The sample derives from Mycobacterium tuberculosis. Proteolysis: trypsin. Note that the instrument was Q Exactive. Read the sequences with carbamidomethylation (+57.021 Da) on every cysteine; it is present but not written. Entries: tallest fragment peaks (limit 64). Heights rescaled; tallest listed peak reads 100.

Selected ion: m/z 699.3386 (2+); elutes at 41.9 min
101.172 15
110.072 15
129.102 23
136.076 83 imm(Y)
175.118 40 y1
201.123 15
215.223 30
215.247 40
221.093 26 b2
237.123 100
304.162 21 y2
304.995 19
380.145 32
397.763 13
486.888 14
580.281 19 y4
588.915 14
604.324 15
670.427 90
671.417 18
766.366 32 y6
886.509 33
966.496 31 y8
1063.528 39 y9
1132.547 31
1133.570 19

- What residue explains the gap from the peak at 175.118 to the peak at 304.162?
  That is a gap of 129.044, so it matches glutamate (E) (residue mass 129.043).

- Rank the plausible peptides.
  #1 YGNPTVSVFEER (high)

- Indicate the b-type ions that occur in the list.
  b2.

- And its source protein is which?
  O-succinylhomoserine sulfhydrylase (metZ, P9WGB5), residues 70 to 81.

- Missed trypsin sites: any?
  The peptide contains none.

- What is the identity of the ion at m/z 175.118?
  The ion observed at m/z 175.118 is y1. It represents the last residue (R), charge 1+.